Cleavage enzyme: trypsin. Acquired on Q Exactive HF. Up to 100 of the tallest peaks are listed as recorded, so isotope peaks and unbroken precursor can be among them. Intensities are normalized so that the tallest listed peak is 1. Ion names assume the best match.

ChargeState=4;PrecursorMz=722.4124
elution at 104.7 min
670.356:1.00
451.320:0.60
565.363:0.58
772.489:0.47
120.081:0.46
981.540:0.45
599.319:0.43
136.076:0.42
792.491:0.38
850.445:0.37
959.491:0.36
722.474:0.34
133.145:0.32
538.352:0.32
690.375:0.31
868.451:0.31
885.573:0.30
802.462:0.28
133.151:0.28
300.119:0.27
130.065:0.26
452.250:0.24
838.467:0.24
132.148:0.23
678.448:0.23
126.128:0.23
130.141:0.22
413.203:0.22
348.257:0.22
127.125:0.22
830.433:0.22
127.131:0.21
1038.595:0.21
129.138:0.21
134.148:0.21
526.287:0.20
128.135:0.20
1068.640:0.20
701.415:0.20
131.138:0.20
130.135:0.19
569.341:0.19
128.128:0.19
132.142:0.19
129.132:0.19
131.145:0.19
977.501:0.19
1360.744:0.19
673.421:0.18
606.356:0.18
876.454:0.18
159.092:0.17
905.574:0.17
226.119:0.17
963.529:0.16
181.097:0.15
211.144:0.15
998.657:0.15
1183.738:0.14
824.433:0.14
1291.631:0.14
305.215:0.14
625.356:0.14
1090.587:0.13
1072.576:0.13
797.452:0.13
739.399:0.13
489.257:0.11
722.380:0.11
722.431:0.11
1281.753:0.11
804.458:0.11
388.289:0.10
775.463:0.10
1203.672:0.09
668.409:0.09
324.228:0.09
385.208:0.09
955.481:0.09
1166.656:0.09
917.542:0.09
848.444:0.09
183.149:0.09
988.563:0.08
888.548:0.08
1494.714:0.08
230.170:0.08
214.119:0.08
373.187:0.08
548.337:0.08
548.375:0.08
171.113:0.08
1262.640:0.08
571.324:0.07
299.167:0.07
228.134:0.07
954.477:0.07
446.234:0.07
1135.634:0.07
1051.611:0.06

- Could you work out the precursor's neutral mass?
  2885.620 Da, the result of (m/z minus 1.00728) times 4.

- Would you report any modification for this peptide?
  Yes: a TMTpro tag on the N-terminus and a TMTpro tag on K20.

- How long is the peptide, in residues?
  Residue count: 20.

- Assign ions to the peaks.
  immonium F (120.081), reporter (126.128), reporter (127.125), reporter (127.131), reporter (128.128), reporter (128.135), reporter (129.132), reporter (129.138), reporter (130.135), reporter (130.141), reporter (131.138), reporter (131.145), reporter (132.142), reporter (132.148), reporter (133.145), reporter (133.151), reporter (134.148), immonium Y (136.076), immonium W (159.092), intact tag (305.215), ILP internal (324.228), PQF internal (373.187), y1 (451.320), y2 (538.352), b4 (690.375), y3 (701.415), y4 (802.462), b5 (876.454), b6-H2O (959.491), b6 (977.501), y6 (988.563), b7-H2O (1072.576), b7 (1090.587), y7 (1135.634), b8 (1203.672), y9 (1360.744)

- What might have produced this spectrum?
  1. [TMTpro]-QEGAWTILPLLPQFSVTYSK[TMTpro] (prob. 99%)
Probably co-isolated: [TMTpro]-M[Oxidation]FAPTLPSDLLVNVYINLNK[TMTpro]/4 at m/z 722.41, with y2 (565.363), b2 (599.319), b3 (670.356), y3 (678.448), y4 (792.491), b5 (868.451), y5 (905.574), b6 (981.540), y6 (1068.640), y8 (1281.753)